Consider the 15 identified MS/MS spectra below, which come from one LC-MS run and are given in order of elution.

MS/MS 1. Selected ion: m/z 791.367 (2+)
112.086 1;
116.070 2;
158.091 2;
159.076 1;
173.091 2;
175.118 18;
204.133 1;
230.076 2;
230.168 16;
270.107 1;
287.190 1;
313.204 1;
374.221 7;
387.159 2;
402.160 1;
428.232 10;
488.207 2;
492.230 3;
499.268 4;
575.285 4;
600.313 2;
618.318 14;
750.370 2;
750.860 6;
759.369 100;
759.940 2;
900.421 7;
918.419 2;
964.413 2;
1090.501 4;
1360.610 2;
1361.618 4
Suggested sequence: (+229.16)-M(+15.99)DATANDITNDR
Match confidence: probable, 90%
Share of listed intensity explained: 83% | Bond coverage: 4 of 11 | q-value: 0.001
Annotation:
* 112.09 = immonium R-NH3
* 158.09 = y1-NH3+
* 175.12 = y1+
* 230.17 = tag ion
* 387.16 = y3-NH3+
* 402.16 = internal TAND
* 428.23 = b2-CH4SO+
* 488.21 = y4-NH3+
* 492.23 = b2+
* 499.27 = b3-CH4SO+
* 600.31 = y5-H2O+
* 618.32 = y5+
* 759.37 = p-CH4SO++
* 900.42 = y8-H2O+
* 918.42 = y8+
* 964.41 = b7+
* 1090.50 = y10+

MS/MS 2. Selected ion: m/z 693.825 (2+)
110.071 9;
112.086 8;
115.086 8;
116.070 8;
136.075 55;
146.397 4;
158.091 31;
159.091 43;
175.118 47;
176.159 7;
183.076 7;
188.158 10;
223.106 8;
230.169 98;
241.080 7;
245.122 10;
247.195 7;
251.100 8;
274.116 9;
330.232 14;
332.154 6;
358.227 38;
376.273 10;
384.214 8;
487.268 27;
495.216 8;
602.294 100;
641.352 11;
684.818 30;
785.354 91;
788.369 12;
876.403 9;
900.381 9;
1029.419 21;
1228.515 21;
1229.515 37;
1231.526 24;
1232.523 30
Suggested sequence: (+229.16)-QEDWSYSSR
Match confidence: confident, 99%
Share of listed intensity explained: 76% | Bond coverage: 5 of 8 | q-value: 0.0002
Annotation:
* 112.09 = immonium R-NH3
* 136.08 = immonium Y
* 158.09 = y1-NH3+
* 159.09 = immonium W
* 175.12 = y1+
* 223.11 = internal SY-CO
* 230.17 = tag ion
* 245.12 = y2-NH3+
* 251.10 = internal SY
* 274.12 = internal WS
* 330.23 = a1+
* 332.15 = y3-NH3+
* 358.23 = b1+
* 487.27 = b2+
* 495.22 = y4-NH3+
* 602.29 = b3+
* 684.82 = p-H2O++
* 785.35 = y6+
* 788.37 = b4+
* 900.38 = y7+
* 1029.42 = y8+

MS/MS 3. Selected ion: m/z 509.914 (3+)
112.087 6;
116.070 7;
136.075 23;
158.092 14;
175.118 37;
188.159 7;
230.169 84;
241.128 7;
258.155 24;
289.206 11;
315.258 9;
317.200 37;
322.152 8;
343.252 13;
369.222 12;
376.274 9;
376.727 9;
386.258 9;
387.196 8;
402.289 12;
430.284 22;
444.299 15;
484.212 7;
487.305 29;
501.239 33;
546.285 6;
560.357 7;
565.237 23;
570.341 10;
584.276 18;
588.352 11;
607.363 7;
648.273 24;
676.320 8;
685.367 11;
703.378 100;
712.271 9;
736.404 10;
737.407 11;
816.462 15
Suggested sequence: (+229.16)-SLGTDLM(+15.99)NEM(+15.99)R
Match confidence: confident, 99%
Share of listed intensity explained: 74% | Bond coverage: 9 of 10 | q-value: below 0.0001
Annotation:
* 112.09 = immonium R-NH3
* 158.09 = y1-NH3+
* 175.12 = y1+
* 230.17 = tag ion
* 258.16 = y2-CH4SO+
* 289.21 = a1+
* 317.20 = b1+
* 322.15 = y2+
* 387.20 = y3-CH4SO+
* 402.29 = a2+
* 430.28 = b2+
* 487.31 = b3+
* 501.24 = y4-CH4SO+
* 560.36 = a4+
* 565.24 = y4+
* 570.34 = b4-H2O+
* 588.35 = b4+
* 648.27 = y5-CH4SO+
* 685.37 = b5-H2O+
* 703.38 = b5+
* 712.27 = y5+
* 816.46 = b6+

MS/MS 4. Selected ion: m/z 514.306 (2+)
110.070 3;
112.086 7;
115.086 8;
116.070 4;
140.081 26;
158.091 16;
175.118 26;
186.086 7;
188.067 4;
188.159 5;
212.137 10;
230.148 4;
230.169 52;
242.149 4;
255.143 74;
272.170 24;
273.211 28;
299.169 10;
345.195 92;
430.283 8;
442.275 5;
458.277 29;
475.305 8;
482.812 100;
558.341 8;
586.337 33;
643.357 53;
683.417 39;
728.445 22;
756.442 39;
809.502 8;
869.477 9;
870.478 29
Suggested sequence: (+229.16)-DIQGLPR
Match confidence: confident, 99%
Share of listed intensity explained: 69% | Bond coverage: 6 of 6 | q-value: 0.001
Annotation:
* 112.09 = immonium R-NH3
* 158.09 = y1-NH3+
* 175.12 = y1+
* 186.09 = internal QG
* 230.17 = tag ion
* 242.15 = internal IQ
* 255.14 = y2-NH3+
* 272.17 = y2+
* 299.17 = internal IQG
* 345.20 = b1+
* 430.28 = a2+
* 442.28 = y4+
* 458.28 = b2+
* 558.34 = a3+
* 586.34 = b3+
* 643.36 = b4+
* 683.42 = y6+
* 728.45 = a5+
* 756.44 = b5+

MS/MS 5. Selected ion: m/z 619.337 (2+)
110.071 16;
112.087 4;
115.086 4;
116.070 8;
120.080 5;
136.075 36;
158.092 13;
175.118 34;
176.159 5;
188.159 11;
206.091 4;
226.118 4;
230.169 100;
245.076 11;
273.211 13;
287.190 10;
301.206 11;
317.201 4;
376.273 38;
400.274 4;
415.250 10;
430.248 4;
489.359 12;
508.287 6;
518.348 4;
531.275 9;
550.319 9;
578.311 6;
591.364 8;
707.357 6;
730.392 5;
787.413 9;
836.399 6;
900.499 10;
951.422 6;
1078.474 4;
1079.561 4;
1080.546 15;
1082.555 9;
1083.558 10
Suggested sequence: (+229.16)-GLNSEGLYR
Match confidence: confident, 99%
Share of listed intensity explained: 47% | Bond coverage: 6 of 8 | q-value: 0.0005
Annotation:
* 112.09 = immonium R-NH3
* 136.08 = immonium Y
* 158.09 = y1-NH3+
* 175.12 = y1+
* 230.17 = tag ion
* 287.19 = b1+
* 400.27 = b2+
* 508.29 = y4+
* 730.39 = b5+
* 787.41 = b6+
* 900.50 = b7+

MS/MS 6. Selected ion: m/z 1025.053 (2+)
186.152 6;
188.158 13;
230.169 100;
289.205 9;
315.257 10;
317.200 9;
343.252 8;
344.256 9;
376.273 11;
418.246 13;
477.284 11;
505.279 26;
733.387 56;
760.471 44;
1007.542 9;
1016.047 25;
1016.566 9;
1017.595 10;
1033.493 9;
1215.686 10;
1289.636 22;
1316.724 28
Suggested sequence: (+229.16)-STSIDTGPTEAPSSLK(+229.16)
Match confidence: probable, 90%
Share of listed intensity explained: 79% | Bond coverage: 6 of 15 | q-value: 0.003
Annotation:
* 230.17 = tag ion
* 289.21 = a1+
* 317.20 = b1+
* 376.27 = y1+
* 418.25 = b2+
* 477.28 = a3+
* 505.28 = b3+
* 733.39 = b5+
* 760.47 = y5+
* 1016.05 = p-H2O++
* 1289.64 = b11+
* 1316.72 = y11+

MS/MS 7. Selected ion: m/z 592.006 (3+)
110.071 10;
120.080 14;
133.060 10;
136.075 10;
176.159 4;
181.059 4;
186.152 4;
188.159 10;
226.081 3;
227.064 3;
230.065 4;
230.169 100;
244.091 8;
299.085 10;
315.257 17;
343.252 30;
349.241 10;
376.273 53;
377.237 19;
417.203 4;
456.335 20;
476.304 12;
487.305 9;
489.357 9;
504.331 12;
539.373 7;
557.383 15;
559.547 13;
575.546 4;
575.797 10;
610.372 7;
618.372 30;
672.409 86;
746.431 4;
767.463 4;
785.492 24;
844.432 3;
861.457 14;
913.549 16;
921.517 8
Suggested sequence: (+229.16)-LITDLQDQNQK(+229.16)
Match confidence: confident, 99%
Share of listed intensity explained: 71% | Bond coverage: 10 of 10 | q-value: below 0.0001
Annotation:
* 230.17 = tag ion
* 244.09 = internal QD
* 315.26 = a1+
* 343.25 = b1+
* 376.27 = y1+
* 456.34 = b2+
* 487.31 = y2-NH3+
* 504.33 = y2+
* 539.37 = b3-H2O+
* 557.38 = b3+
* 618.37 = y3+
* 672.41 = b4+
* 746.43 = y4+
* 785.49 = b5+
* 844.43 = y5-NH3+
* 861.46 = y5+
* 913.55 = b6+

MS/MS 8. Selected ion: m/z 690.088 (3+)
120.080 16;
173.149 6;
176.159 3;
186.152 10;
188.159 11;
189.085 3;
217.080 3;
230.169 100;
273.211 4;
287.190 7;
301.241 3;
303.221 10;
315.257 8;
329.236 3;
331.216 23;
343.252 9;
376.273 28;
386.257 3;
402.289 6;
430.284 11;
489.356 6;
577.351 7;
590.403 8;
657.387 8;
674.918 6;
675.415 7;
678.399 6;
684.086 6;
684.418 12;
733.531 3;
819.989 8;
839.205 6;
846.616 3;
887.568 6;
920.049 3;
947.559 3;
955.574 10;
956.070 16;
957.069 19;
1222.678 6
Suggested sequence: (+229.16)-TVFTTENSILK(+229.16)K(+229.16)
Match confidence: confident, 99%
Share of listed intensity explained: 57% | Bond coverage: 7 of 11 | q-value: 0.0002
Annotation:
* 120.08 = immonium F
* 230.17 = tag ion
* 303.22 = a1+
* 331.22 = b1+
* 376.27 = y1+
* 402.29 = a2+
* 430.28 = b2+
* 577.35 = b3+
* 678.40 = b4+
* 684.09 = p-H2O+++
* 684.42 = p-NH3+++
* 733.53 = y2+
* 819.99 = y10++
* 846.62 = y3+

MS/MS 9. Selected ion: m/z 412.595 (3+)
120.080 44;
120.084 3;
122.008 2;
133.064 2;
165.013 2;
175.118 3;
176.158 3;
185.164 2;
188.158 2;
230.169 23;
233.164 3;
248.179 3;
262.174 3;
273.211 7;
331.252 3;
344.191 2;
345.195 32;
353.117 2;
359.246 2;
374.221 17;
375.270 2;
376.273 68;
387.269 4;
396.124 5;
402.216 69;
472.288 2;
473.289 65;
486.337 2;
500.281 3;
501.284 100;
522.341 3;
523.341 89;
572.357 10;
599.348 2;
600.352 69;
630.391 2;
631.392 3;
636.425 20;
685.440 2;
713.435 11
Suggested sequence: (+229.16)-DGVVLFK(+229.16)
Match confidence: confident, 99%
Share of listed intensity explained: 90% | Bond coverage: 6 of 6 | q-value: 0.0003
Annotation:
* 120.08 = immonium F
* 230.17 = tag ion
* 262.17 = y2++
* 345.20 = b1+
* 359.25 = y1-NH3+
* 374.22 = a2+
* 376.27 = y1+
* 402.22 = b2+
* 473.29 = a3+
* 501.28 = b3+
* 523.34 = y2+
* 572.36 = a4+
* 600.35 = b4+
* 636.43 = y3+
* 685.44 = a5+
* 713.44 = b5+

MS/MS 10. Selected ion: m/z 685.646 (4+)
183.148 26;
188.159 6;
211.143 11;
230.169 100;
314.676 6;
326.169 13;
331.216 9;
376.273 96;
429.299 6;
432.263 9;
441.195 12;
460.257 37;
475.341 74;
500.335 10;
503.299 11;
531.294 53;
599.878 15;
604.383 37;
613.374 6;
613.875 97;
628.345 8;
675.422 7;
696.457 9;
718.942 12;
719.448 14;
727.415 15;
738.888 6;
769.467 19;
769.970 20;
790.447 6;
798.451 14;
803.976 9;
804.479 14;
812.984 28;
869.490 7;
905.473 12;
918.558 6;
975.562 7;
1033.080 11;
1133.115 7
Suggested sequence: (+229.16)-TEAPVAAK(+229.16)PLTSPLDDAEVK(+229.16)
Match confidence: confident, 99%
Share of listed intensity explained: 95% | Bond coverage: 17 of 19 | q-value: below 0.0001
Annotation:
* 183.15 = internal PL-CO
* 211.14 = internal PL
* 230.17 = tag ion
* 326.17 = internal PLD
* 331.22 = b1+
* 376.27 = y1+
* 429.30 = internal AK(+229.16)
* 432.26 = a2+
* 441.20 = internal PLDD
* 460.26 = b2+
* 475.34 = y2+
* 500.34 = internal AAK(+229.16)
* 503.30 = a3+
* 531.29 = b3+
* 604.38 = y3+
* 613.88 = b8++
* 628.35 = b4+
* 675.42 = y4+
* 696.46 = internal PVAAK(+229.16)
* 718.94 = b10++
* 719.45 = b10++ isotope
* 727.42 = b5+
* 769.47 = b11++
* 769.97 = b11++ isotope
* 790.45 = y5+
* 798.45 = b6+
* 803.98 = b12-H2O++
* 804.48 = b12-H2O++ isotope
* 812.98 = b12++
* 869.49 = b7+
* 905.47 = y6+
* 975.56 = b15++
* 1033.08 = b16++
* 1133.12 = b18++

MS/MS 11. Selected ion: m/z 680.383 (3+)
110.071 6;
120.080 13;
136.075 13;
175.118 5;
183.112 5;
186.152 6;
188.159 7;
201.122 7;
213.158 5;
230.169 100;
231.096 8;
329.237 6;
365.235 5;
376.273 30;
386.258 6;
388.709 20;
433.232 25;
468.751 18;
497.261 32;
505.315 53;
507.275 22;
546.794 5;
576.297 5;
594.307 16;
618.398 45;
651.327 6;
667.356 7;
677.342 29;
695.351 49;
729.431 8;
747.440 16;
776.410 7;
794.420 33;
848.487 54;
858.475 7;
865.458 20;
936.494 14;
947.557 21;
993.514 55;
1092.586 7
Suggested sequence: (+229.16)-YGGSTVAAGVVTEIK(+229.16)E
Match confidence: confident, 99%
Share of listed intensity explained: 75% | Bond coverage: 12 of 15 | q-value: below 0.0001
Annotation:
* 136.08 = immonium Y
* 183.11 = internal TV-H2O
* 201.12 = internal TV
* 230.17 = tag ion
* 231.10 = internal TE
* 365.24 = a1+
* 505.32 = y2+
* 507.28 = b3+
* 576.30 = b4-H2O+
* 594.31 = b4+
* 618.40 = y3+
* 667.36 = a5+
* 677.34 = b5-H2O+
* 695.35 = b5+
* 729.43 = y4-H2O+
* 747.44 = y4+
* 776.41 = b6-H2O+
* 794.42 = b6+
* 848.49 = y5+
* 865.46 = b7+
* 936.49 = b8+
* 947.56 = y6+
* 993.51 = b9+
* 1092.59 = b10+

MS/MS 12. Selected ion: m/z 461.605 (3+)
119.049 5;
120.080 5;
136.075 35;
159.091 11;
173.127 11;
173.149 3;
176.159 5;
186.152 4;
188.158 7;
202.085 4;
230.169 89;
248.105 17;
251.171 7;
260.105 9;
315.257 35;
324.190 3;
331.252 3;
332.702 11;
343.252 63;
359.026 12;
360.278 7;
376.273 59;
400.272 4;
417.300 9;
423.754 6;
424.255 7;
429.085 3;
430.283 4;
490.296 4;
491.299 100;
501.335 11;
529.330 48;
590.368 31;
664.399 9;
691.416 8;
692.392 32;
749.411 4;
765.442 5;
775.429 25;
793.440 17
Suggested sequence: (+229.16)-LWYTVDK(+229.16)
Match confidence: confident, 99%
Share of listed intensity explained: 79% | Bond coverage: 6 of 6 | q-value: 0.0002
Annotation:
* 136.08 = immonium Y
* 159.09 = immonium W
* 230.17 = tag ion
* 315.26 = a1+
* 343.25 = b1+
* 376.27 = y1+
* 491.30 = y2+
* 501.34 = a2+
* 529.33 = b2+
* 590.37 = y3+
* 664.40 = a3+
* 691.42 = y4+
* 692.39 = b3+
* 765.44 = a4+
* 775.43 = b4-H2O+
* 793.44 = b4+

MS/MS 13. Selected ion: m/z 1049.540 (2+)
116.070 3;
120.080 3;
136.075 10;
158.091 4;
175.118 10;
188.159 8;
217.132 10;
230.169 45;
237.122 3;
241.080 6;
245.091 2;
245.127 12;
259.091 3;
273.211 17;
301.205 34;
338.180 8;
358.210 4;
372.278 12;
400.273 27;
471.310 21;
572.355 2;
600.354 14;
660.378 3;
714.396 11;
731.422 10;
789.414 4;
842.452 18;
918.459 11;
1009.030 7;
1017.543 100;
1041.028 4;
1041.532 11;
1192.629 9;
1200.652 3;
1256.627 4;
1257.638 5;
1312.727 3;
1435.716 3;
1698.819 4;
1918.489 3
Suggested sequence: (+229.16)-AVAENQPFLIEAM(+15.99)TYR
Match confidence: confident, 99%
Share of listed intensity explained: 83% | Bond coverage: 9 of 15 | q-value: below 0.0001
Annotation:
* 120.08 = immonium F
* 136.08 = immonium Y
* 158.09 = y1-NH3+
* 175.12 = y1+
* 217.13 = internal PF-CO
* 230.17 = tag ion
* 245.13 = internal PF
* 273.21 = a1+
* 301.21 = b1+
* 338.18 = y2+
* 358.21 = internal PFL
* 372.28 = a2+
* 400.27 = b2+
* 471.31 = b3+
* 572.36 = a4+
* 600.35 = b4+
* 714.40 = b5+
* 842.45 = b6+
* 1017.54 = p-CH4SO++
* 1041.03 = p-NH3++
* 1192.63 = y10-CH4SO+
* 1256.63 = y10+
* 1257.64 = y10+ isotope
* 1312.73 = b10+
* 1698.82 = y14+

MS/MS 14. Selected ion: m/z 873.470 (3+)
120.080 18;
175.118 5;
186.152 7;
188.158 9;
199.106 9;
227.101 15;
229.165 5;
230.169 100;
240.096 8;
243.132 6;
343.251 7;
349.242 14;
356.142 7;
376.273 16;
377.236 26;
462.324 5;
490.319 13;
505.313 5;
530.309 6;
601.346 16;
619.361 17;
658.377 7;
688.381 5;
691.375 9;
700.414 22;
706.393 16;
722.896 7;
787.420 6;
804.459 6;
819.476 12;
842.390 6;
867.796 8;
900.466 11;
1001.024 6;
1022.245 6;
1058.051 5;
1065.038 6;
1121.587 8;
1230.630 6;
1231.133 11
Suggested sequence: (+229.16)-FLESLPEEEQQRVLGEEK(+229.16)
Match confidence: confident, 99%
Share of listed intensity explained: 77% | Bond coverage: 12 of 17 | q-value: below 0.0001
Annotation:
* 120.08 = immonium F
* 199.11 = internal PE-CO
* 227.10 = internal PE
* 230.17 = tag ion
* 243.13 = internal LE
* 349.24 = a1+
* 356.14 = internal PEE
* 376.27 = y1+
* 377.24 = b1+
* 462.32 = a2+
* 490.32 = b2+
* 505.31 = y2+
* 601.35 = b3-H2O+
* 619.36 = b3+
* 658.38 = y9++
* 688.38 = b4-H2O+
* 691.38 = y4+
* 706.39 = b4+
* 722.90 = y10++
* 787.42 = y11++
* 804.46 = y5+
* 819.48 = b5+
* 867.80 = p-NH3+++
* 900.47 = y13++
* 1065.04 = y16++
* 1121.59 = y17++

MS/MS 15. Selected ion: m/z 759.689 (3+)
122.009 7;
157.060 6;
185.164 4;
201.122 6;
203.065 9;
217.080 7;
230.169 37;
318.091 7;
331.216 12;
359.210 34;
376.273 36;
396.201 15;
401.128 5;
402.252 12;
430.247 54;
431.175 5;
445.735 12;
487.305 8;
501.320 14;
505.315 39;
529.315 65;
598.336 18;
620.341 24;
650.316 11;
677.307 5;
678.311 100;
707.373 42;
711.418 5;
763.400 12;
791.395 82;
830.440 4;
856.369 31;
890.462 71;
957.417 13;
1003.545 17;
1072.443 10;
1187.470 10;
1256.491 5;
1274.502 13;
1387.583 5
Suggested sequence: (+229.16)-EAVC(+45.99)IVLSDDTC(+45.99)SDEK(+229.16)
Match confidence: confident, 99%
Share of listed intensity explained: 91% | Bond coverage: 15 of 15 | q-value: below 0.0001
Annotation:
* 201.12 = internal LS
* 203.07 = internal SD
* 217.08 = internal DT
* 230.17 = tag ion
* 318.09 = internal SDD
* 331.22 = a1+
* 359.21 = b1+
* 376.27 = y1+
* 402.25 = a2+
* 430.25 = b2+
* 431.18 = internal LSDD
* 487.31 = y2-H2O+
* 501.32 = a3+
* 505.32 = y2+
* 529.32 = b3+
* 620.34 = y3+
* 650.32 = a4+
* 678.31 = b4+
* 707.37 = y4+
* 763.40 = a5+
* 791.40 = b5+
* 856.37 = y5+
* 890.46 = b6+
* 957.42 = y6+
* 1003.55 = b7+
* 1072.44 = y7+
* 1187.47 = y8+
* 1256.49 = y9-H2O+
* 1274.50 = y9+
* 1387.58 = y10+

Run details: Organisms in this study: Mus musculus and Rattus norvegicus. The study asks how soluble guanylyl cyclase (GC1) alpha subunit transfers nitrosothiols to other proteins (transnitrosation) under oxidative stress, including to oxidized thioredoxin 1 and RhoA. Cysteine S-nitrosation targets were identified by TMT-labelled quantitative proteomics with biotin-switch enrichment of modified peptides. Proteins digested with trypsin, TMT 10-plex labelled, pooled, high-pH RP fractionated; biotinylated (formerly S-nitrosated) peptides enriched by avidin affinity; nano-LC C18 on Orbitrap, data-dependent CID MS/MS. Cleaved with trypsin. Spectra were acquired on Q Exactive HF.